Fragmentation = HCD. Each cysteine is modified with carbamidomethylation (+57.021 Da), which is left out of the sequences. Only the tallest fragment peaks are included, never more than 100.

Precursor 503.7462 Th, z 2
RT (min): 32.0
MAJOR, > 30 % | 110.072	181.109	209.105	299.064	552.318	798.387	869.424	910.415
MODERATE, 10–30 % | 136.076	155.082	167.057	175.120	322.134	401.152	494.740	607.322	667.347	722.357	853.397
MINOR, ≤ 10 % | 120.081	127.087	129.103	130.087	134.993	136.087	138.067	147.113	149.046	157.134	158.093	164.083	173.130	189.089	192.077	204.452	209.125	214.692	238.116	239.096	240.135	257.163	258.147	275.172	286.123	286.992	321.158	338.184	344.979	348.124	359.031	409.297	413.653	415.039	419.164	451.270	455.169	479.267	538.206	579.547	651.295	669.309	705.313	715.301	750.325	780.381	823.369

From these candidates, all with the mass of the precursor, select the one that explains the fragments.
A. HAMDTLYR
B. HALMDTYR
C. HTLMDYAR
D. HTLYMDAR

Choice A (HAMDTLYR). Matched b and y fragment ions: 10 for A, 6 for B, 2 for C and 2 for D.

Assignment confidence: 0.99
Annotated peaks: 175.12 y1 +R; 338.18 y2 +Y; 451.27 y3 +L; 552.32 y4 +T; 667.35 y5 +D; 798.39 y6 +M; 869.42 y7 +A; 209.11 b2 +HA; 455.17 b4 +MD; 669.31 b6 +TL; 158.09 y1-NH3; 321.16 y2-NH3; 780.38 y6-H2O; 322.13 b3-H2O; 538.21 b5-H2O; 651.30 b6-H2O; 181.11 a2; 494.74 precursor-H2O++; 348.12 internal MDT; 419.16 internal AMDT; 110.07 imm(H); 136.08 imm(Y)